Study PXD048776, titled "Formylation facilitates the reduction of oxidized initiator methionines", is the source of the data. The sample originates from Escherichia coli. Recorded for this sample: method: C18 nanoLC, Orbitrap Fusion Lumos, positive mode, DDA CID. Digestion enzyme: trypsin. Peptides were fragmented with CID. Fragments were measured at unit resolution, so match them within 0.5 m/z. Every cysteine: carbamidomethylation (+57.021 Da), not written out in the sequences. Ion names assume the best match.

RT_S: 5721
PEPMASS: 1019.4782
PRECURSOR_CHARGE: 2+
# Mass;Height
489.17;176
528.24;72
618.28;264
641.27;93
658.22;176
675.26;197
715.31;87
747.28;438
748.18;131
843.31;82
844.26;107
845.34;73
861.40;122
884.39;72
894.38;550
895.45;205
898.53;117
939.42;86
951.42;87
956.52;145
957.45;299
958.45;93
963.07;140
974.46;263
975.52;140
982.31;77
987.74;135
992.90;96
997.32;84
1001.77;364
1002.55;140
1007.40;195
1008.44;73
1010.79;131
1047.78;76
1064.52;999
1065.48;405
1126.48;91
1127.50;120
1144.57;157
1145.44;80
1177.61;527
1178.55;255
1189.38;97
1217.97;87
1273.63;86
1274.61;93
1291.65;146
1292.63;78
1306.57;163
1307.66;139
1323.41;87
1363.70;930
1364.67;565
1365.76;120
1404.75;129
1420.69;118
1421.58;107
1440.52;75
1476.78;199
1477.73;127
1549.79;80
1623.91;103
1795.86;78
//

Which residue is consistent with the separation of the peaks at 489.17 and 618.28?
The peaks are 129.11 apart, matching glutamate (E) with residue mass 129.04.

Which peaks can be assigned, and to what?
489.17 (y4), 618.28 (y5), 747.28 (y6), 894.38 (y7), 1007.40 (y8), 1064.52 (y9), 1177.61 (y10), 1306.57 (y11), 1363.70 (y12), 1476.78 (y13), 1623.91 (y14), 1795.86 (y16), 898.53 (y16(2+)), 675.26 (b6), 861.40 (b8), 974.46 (b9), 1144.57 (b11), 1291.65 (b12), 1420.69 (b13), 1549.79 (b14), 658.22 (b6-17), 715.31 (b7-17), 843.31 (b8-18), 844.26 (b8-17), 956.52 (b9-18), 957.45 (b9-17), 1126.48 (b11-18), 1127.50 (b11-17), 1273.63 (b12-18), 1274.61 (b12-17), 1010.79 (p-18(2+)), 748.18 (y6 iso1), 845.34 (b8-17 iso1), 895.45 (y7 iso1), 958.45 (b9-17 iso1), 975.52 (b9 iso1), 1008.44 (y8 iso1), 1065.48 (y9 iso1), 1145.44 (b11 iso1), 1178.55 (y10 iso1), 1292.63 (b12 iso1), 1307.66 (y11 iso1), 1364.67 (y12 iso1), 1421.58 (b13 iso1), 1477.73 (y13 iso1)

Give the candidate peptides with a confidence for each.
1. NQGDFIGELGLFEEGQER, probability 99%

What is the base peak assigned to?
It is y9 at m/z 1064.52: the last 9 residues (GLFEEGQER), charge 1+.

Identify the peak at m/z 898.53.
The ion y16(2+) accounts for m/z 898.53: the last 16 residues (GDFIGELGLFEEGQER), charge 2+.

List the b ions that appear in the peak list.
b6, b8, b9, b11, b12, b13 and b14.

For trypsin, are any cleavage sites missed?
There are none.